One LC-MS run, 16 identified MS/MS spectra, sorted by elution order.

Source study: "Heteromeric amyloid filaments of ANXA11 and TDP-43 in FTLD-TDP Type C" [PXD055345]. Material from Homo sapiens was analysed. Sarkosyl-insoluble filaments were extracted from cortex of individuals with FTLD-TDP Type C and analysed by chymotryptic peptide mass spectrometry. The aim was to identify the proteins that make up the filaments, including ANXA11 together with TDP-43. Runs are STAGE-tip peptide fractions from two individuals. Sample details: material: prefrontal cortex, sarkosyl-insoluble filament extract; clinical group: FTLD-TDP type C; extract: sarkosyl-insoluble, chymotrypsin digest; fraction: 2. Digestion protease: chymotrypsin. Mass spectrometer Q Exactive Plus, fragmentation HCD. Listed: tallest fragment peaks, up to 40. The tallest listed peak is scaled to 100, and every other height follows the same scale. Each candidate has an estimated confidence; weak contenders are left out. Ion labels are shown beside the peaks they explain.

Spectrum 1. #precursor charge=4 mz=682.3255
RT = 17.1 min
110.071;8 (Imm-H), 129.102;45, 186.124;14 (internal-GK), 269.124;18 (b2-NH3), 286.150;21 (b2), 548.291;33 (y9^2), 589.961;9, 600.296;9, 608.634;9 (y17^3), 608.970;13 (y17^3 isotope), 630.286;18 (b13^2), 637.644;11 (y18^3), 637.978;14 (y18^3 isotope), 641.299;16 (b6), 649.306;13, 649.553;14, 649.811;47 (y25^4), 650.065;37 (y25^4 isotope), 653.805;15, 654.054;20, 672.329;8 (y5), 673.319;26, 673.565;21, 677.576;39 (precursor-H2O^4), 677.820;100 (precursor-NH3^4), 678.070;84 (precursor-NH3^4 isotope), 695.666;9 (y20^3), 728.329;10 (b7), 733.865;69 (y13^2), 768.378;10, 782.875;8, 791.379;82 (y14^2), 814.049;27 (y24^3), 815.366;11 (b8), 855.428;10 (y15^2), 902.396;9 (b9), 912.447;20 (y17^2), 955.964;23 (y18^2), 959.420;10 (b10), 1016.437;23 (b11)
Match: ERPSGNSSSGGKN[Deamidated]GQGEPARVRC[Carbamidomethyl]SHL picked at isotope +1 (90%)
Protein match: Peptidyl-prolyl cis-trans isomerase NIMA-interacting 1 (PIN1, Q13526)
Neutral mass: 2725.273 Da (M+1 peak)
Order not fixed by the main ion series: P3-N6, G14-E17, P18-V21, R22-L26

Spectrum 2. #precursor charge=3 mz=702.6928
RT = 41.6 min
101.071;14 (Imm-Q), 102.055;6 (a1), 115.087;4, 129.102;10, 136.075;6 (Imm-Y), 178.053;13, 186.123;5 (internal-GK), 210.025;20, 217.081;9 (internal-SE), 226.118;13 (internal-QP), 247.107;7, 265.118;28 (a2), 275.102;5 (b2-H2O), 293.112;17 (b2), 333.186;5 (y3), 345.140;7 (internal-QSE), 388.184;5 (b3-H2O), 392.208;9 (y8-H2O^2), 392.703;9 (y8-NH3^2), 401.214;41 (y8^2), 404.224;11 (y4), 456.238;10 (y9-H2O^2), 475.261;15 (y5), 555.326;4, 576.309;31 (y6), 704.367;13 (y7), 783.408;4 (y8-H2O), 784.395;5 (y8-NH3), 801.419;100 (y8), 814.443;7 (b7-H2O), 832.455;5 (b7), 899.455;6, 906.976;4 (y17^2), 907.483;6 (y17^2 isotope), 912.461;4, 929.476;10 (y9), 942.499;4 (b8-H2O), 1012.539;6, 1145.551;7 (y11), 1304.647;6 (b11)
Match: EYLGKQLQSEQPQTAAARS picked at isotope +1 (99%)
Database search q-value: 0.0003
Protein match: V-type proton ATPase subunit H (ATP6V1H, Q9UI12)
Neutral mass: 2105.057 Da (M+1 peak)
Order not fixed by the main ion series: E1-Y2, L3-L7, S9-E10, A17-S19

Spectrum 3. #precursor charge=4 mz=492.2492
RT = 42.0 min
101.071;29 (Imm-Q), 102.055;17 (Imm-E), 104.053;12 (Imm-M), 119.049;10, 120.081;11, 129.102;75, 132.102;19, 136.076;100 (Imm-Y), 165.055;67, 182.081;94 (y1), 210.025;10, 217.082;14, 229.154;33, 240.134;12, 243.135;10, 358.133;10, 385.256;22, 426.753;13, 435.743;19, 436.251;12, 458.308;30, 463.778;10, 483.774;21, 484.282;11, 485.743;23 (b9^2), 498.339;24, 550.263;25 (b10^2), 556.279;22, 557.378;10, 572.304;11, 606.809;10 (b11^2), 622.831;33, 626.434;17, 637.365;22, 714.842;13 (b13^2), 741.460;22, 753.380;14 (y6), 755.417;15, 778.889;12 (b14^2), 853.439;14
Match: KPNNKAMADELSEKQVY picked at isotope +1 (90%)
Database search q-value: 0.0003
Protein match: Caveolin-1 (CAV1, Q03135)
Neutral mass: 1964.968 Da (M+1 peak)
Order not fixed by the main ion series: K1-D9, S12-E13, Q15-V16

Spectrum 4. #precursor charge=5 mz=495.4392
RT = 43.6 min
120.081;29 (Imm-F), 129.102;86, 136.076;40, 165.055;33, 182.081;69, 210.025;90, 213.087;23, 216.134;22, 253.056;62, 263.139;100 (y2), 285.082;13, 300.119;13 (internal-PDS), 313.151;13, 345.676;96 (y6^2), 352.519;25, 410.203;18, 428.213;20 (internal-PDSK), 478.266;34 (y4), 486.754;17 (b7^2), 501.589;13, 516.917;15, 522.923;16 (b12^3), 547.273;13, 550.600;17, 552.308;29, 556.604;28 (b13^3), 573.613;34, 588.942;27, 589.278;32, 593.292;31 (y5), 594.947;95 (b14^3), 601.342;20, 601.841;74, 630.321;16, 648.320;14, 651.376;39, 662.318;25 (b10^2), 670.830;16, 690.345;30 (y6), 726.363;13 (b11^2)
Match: RRC[Carbamidomethyl]KLEEM[Oxidation]GFKDTDPDSKPF picked at isotope +1 (99%)
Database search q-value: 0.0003
Neutral mass: 2472.160 Da (M+1 peak)
Order not fixed by the main ion series: R1-E7, M8-F10, S17-K18, P19-F20

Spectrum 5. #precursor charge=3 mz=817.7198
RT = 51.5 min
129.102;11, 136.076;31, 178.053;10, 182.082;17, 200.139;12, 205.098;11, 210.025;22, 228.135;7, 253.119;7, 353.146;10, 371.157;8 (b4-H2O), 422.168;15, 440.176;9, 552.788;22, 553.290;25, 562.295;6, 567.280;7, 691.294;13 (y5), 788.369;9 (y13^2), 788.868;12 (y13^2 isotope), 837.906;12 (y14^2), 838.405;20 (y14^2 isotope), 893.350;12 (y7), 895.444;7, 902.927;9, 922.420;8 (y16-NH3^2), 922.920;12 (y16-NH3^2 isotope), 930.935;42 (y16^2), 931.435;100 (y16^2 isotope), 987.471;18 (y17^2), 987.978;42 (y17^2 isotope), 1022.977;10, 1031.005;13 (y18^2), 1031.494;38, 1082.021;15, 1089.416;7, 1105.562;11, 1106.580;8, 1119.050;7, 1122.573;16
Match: EGTTSLGEVRTPSQLSDNNC[Carbamidomethyl]RQ picked at isotope +2 (90%)
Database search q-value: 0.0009
Protein match: Vacuolar protein sorting-associated protein 26B (VPS26B, Q4G0F5)
Neutral mass: 2450.138 Da (M+2 peak)
Order not fixed by the main ion series: E1-T4, G7-E8, R10-L15, S16-D17, N18-Q22

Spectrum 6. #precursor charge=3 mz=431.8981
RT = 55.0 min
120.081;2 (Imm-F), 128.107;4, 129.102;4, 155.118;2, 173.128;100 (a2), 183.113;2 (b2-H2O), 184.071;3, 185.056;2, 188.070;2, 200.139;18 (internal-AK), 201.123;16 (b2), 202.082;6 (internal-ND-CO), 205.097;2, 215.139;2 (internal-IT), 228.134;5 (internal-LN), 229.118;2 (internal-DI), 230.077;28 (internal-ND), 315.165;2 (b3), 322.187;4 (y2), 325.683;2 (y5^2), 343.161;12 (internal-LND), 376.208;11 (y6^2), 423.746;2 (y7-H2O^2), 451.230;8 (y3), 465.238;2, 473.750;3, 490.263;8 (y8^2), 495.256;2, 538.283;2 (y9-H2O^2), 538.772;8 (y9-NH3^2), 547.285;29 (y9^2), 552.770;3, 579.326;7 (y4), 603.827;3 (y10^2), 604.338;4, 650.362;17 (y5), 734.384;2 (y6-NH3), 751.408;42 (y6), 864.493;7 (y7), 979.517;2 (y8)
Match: SLNDITAKERF (99%)
Mass error: +0.0 ppm
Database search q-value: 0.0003
Protein match: ATP synthase peripheral stalk subunit OSCP, mitochondrial (ATP5PO, P48047)
Neutral mass: 1292.672 Da
Order not fixed by the main ion series: R10-F11

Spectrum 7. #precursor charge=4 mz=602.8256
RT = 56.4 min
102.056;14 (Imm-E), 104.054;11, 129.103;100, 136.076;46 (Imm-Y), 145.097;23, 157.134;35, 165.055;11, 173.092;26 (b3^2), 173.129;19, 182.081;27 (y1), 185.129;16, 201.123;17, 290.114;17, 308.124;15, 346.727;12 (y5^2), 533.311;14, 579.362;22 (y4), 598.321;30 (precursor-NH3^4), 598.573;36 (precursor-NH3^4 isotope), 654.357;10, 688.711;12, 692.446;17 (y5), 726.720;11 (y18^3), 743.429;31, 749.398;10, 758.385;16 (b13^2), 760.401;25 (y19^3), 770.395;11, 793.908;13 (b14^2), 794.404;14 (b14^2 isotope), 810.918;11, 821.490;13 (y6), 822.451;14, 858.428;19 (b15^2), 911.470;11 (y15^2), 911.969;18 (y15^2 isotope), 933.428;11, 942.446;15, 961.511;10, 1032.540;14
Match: KTDIKVVDRDSEEAEIIRKY picked at isotope +1 (90%)
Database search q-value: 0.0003
Protein match: Poly [ADP-ribose] polymerase 1 (PARP1, P09874)
Neutral mass: 2407.273 Da (M+1 peak)
Order not fixed by the main ion series: I4-K5, V6-E13, I17-K19

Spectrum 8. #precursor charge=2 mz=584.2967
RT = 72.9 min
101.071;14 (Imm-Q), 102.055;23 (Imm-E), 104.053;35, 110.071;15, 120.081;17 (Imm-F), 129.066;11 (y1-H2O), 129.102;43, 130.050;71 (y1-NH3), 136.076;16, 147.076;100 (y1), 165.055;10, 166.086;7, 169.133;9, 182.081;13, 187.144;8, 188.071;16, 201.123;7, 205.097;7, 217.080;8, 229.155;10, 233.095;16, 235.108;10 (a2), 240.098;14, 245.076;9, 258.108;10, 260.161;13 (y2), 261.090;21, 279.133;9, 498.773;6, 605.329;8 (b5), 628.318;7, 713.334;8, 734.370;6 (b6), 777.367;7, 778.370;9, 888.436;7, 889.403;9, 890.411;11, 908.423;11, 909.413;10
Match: DFKTLESSIQ (90%)
Mass error: -2.6 ppm
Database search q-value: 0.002
Protein match: Actin-related protein 2/3 complex subunit 1A (ARPC1A, Q92747)
Neutral mass: 1166.579 Da
Order not fixed by the main ion series: D1-L5

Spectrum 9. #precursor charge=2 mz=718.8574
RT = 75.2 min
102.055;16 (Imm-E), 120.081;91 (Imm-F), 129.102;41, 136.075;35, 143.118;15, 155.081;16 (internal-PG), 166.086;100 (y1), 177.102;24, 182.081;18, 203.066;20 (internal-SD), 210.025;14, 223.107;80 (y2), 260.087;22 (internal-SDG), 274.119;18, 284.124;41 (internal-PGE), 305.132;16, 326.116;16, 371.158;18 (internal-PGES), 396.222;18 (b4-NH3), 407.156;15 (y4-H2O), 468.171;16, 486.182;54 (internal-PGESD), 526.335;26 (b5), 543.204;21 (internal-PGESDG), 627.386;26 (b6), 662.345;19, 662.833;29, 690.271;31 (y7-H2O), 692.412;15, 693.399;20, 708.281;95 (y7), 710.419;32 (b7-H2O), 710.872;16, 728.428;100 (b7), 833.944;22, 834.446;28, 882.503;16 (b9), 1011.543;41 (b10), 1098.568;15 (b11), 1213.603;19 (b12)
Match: KGLNLTTPGESDGF picked at isotope +1 (99%)
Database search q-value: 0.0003
Protein match: Coronin-7 (CORO7, P57737)
Neutral mass: 1435.700 Da (M+1 peak)
Order not fixed by the main ion series: K1-L5, P8-G9

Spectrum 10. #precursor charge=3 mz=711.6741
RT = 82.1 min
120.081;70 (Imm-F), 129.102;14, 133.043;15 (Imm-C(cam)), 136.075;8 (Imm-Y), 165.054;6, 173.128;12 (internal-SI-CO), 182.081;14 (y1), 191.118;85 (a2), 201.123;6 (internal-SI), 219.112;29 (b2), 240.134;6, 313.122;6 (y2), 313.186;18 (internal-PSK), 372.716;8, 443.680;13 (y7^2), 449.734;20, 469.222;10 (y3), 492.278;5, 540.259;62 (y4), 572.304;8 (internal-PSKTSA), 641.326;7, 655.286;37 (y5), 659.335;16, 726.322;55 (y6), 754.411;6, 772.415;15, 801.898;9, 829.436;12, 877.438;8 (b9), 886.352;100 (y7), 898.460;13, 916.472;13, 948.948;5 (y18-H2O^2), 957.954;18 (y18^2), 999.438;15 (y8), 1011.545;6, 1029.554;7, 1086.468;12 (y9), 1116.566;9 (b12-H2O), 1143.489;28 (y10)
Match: AFPSKTSASIGSLC[Carbamidomethyl]ADARMY (99%)
Mass error: -1.2 ppm
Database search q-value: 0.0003
Protein match: Myelin proteolipid protein (PLP1, P60201)
Neutral mass: 2132.000 Da
Order not fixed by the main ion series: A1-F2, P3-S9

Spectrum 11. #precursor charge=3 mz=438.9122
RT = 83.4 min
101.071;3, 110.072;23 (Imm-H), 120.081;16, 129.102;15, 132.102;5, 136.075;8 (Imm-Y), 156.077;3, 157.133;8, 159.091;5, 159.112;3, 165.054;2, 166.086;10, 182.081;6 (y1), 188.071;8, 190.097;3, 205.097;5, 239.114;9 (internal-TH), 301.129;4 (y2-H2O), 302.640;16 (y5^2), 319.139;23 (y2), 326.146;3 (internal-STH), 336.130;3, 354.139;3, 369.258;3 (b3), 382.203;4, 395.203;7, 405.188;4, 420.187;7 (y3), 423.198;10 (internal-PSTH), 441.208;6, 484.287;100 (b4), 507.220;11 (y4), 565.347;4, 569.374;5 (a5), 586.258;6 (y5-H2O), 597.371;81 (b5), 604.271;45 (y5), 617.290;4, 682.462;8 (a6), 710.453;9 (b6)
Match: RLVDLLPSTHY picked at isotope +1 (99%)
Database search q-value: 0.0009
Protein match: Tenascin-R (TNR, Q92752)
Neutral mass: 1313.715 Da (M+1 peak)
Order not fixed by the main ion series: R1-V3

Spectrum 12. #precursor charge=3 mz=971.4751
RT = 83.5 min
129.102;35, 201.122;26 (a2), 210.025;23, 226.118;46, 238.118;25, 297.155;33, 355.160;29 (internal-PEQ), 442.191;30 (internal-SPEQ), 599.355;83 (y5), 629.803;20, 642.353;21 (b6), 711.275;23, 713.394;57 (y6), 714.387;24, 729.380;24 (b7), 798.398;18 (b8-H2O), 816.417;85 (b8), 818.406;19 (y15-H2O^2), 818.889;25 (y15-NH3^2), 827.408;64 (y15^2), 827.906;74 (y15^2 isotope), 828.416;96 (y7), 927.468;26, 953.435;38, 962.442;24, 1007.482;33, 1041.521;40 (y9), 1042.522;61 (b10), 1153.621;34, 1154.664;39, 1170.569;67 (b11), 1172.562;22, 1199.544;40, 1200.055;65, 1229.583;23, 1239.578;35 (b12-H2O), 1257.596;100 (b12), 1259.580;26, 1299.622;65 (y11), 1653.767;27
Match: DLSRGLSSPEQSPGTVEENVDNPRVDL picked at isotope +2 (90%)
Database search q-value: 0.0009
Protein match: Ras-specific guanine nucleotide-releasing factor 2 (RASGRF2, O14827)
Neutral mass: 2911.403 Da (M+2 peak)
Order not fixed by the main ion series: D1-L6, P9-E10, P13-V16, N19-V20, P23-L27

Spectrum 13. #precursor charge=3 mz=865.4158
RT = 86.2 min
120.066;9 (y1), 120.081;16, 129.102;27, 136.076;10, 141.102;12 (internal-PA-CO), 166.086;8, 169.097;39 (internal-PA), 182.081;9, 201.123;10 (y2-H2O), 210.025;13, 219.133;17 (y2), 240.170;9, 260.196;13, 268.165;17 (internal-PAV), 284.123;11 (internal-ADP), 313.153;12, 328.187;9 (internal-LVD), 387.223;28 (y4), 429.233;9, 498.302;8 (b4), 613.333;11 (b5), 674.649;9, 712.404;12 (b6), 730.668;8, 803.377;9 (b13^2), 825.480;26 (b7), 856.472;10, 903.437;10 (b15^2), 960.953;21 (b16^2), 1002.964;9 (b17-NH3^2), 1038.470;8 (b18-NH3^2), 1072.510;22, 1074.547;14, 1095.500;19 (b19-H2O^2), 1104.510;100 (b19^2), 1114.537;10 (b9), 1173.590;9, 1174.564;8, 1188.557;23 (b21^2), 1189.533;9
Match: ERLVDVIC[Carbamidomethyl]EKM[Oxidation]SESLDTADPAVT (99%)
Mass error: +0.2 ppm
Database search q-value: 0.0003
Protein match: Ras-related protein Rab-3A (RAB3A, P20336)
Neutral mass: 2593.226 Da
Order not fixed by the main ion series: E1-V4, C8-E9, K10-E13, S14-L15, T17-D19, P20-A21

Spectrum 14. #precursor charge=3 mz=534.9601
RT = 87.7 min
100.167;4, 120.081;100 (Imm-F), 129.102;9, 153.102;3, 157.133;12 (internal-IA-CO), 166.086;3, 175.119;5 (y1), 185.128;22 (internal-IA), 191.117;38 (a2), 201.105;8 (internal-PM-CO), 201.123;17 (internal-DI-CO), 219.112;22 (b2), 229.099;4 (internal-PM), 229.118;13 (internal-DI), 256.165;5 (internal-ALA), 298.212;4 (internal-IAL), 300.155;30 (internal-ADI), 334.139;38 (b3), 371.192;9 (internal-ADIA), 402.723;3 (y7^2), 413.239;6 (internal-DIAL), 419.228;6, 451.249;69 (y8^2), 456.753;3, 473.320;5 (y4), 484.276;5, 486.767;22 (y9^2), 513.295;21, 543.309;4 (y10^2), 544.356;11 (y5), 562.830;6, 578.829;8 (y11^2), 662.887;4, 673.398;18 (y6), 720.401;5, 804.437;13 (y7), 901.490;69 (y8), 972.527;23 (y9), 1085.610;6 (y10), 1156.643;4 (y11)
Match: FADIALAPMEAAKVR (99%)
Mass error: -0.9 ppm
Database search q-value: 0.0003
Protein match: Solute carrier family 25 member 3 (SLC25A3, Q00325)
Neutral mass: 1601.858 Da
Order not fixed by the main ion series: F1-A2, A12-V14

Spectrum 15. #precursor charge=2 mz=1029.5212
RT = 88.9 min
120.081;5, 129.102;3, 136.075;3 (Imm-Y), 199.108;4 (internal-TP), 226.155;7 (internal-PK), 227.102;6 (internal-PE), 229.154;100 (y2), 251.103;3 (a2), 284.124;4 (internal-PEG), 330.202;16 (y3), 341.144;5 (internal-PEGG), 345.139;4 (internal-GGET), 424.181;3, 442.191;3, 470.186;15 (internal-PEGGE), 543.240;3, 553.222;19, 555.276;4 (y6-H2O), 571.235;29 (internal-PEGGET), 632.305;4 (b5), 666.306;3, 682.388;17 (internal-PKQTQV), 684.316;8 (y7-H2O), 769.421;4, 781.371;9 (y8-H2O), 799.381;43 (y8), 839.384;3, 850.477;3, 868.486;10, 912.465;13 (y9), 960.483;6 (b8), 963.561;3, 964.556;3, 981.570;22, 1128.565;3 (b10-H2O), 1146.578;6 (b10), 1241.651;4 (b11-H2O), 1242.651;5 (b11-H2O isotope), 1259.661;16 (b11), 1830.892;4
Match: DYPKQTQVSVLPEGGETPL (90%)
Mass error: -1.9 ppm
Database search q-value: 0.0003
Protein match: Gelsolin (GSN, P06396)
Neutral mass: 2057.028 Da
Order not fixed by the main ion series: D1-Q5, T6-V8, S9-V10, P12-E16, P18-L19

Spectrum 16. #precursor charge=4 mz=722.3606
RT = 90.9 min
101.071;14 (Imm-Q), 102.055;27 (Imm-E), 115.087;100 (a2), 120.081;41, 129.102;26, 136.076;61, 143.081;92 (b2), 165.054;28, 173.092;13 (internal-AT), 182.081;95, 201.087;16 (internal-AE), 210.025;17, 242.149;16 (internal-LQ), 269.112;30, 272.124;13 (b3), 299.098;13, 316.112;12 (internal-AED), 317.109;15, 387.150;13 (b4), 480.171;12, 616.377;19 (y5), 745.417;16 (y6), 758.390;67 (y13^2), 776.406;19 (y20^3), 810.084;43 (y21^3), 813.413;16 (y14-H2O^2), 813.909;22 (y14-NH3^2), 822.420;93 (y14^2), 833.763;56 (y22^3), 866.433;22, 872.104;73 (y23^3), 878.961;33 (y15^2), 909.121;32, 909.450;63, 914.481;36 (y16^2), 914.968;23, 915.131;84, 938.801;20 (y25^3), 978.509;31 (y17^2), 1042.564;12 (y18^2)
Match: AAEDATNEKQALQGEREGLEETLRNL picked at isotope +1 (95%)
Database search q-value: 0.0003
Protein match: Neurofilament light polypeptide (NEFL, P07196)
Neutral mass: 2885.413 Da (M+1 peak)
Order not fixed by the main ion series: N7-E8, G14-E20, T22-L26